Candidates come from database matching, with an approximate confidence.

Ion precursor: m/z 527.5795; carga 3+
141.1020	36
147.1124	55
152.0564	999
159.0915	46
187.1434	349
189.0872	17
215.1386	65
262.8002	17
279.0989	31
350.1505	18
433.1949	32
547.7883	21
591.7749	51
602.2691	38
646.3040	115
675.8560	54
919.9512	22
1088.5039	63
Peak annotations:
| m/z | ion |
|---|---|
| 147.1124 | y1 +K |
| 646.3040 | y6 |
| 1088.5039 | y10 |
| 602.2691 | y11²⁺ +D |
| 215.1386 | b2 +TL |
| 187.1434 | a2 |
Candidates:
1) TLYDSAFHPDTGEK, probability 90%
Modifications: none | Molecular formula: C70H101N17O25 | Monoisotopic mass: 1579.7155 Da | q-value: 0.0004 | Protein match: Sidoreflexin (sfxn-1.4, Q18666) | Position in protein: 76-89 | Neutral mass: 1579.717 Da

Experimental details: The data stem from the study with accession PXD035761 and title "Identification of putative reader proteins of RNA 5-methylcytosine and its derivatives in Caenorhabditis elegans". Taxon: Caenorhabditis elegans. Sample conditions: material: whole worm lysate, RNA bait pulldown; time: gravid adult; medium: NGM plates with E. coli HB101. enzyme=trypsin. Spectrometer: Q Exactive. Charge deconvolution was applied to those fragments whose charge was readable.